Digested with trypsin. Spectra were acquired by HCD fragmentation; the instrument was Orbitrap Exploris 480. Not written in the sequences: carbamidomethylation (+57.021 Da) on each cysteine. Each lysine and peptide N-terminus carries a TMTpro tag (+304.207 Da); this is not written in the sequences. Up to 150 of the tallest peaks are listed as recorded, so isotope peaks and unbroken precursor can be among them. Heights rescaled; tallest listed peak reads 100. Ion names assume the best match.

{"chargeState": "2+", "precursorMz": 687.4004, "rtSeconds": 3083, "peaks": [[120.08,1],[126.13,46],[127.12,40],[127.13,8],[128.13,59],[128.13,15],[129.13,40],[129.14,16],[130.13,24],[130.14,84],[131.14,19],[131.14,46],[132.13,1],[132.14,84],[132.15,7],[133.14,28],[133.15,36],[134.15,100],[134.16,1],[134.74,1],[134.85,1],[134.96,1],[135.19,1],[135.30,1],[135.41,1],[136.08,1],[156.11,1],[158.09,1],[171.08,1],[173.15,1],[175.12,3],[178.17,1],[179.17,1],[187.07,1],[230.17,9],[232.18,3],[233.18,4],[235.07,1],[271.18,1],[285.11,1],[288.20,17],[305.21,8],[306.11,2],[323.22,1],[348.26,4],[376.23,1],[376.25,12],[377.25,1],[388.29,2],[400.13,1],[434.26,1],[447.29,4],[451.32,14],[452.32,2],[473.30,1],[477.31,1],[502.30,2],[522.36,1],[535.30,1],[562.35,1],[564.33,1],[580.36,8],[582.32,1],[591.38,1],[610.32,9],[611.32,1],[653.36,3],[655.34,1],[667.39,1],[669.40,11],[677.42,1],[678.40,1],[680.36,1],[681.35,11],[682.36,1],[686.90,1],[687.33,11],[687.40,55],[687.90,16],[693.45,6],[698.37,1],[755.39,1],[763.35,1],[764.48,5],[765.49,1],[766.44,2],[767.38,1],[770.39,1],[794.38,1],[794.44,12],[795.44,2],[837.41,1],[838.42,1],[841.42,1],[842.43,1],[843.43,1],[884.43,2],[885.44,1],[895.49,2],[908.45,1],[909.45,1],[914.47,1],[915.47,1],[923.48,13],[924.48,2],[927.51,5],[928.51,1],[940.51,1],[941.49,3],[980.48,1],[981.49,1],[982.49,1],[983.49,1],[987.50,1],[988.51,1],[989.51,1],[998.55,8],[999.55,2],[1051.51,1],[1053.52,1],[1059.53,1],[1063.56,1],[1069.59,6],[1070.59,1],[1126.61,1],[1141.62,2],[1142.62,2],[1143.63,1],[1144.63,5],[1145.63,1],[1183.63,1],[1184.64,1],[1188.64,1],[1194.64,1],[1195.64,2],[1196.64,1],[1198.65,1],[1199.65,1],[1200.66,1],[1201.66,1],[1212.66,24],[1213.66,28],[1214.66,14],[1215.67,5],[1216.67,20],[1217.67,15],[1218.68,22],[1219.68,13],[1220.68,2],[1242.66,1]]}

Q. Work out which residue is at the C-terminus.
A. The residue is lysine (K).

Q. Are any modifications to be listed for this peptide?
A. Yes - dioxidation on M3.

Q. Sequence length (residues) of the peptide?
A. A total of 7 residues.

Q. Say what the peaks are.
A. 451.32: y(1), 580.36: y(2), 693.45: y(3), 764.48: y(4), 927.51: y(5), 998.55: y(6), 376.25: b(1), 447.29: b(2), 610.32: b(3), 681.35: b(4), 794.44: b(5), 923.48: b(6), 562.35: y(2)-18, 348.26: a(1), 582.32: a(3), 653.36: a(4), 766.44: a(5), 895.49: a(6), 678.40: parent-18^2, 687.40: parent^2, 306.11: internal AM[Dioxidation]A, 305.21: intact tag, 126.13: tag reporter, 127.12: tag reporter, 127.13: tag reporter, 128.13: tag reporter, 128.13: tag reporter, 129.13: tag reporter, 129.14: tag reporter, 130.13: tag reporter, 130.14: tag reporter, 131.14: tag reporter, 131.14: tag reporter, 132.14: tag reporter, 132.15: tag reporter, 133.14: tag reporter, 133.15: tag reporter, 134.15: tag reporter, 134.16: tag reporter, 377.25: b(1) iso1, 452.32: y(1) iso1, 611.32: b(3) iso1, 682.36: b(4) iso1, 687.90: parent^2 iso1, 765.49: y(4) iso1, 795.44: b(5) iso1, 924.48: b(6) iso1, 928.51: y(5) iso1, 999.55: y(6) iso1

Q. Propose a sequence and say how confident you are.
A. {"AAM[Dioxidation]ALEK": 0.90}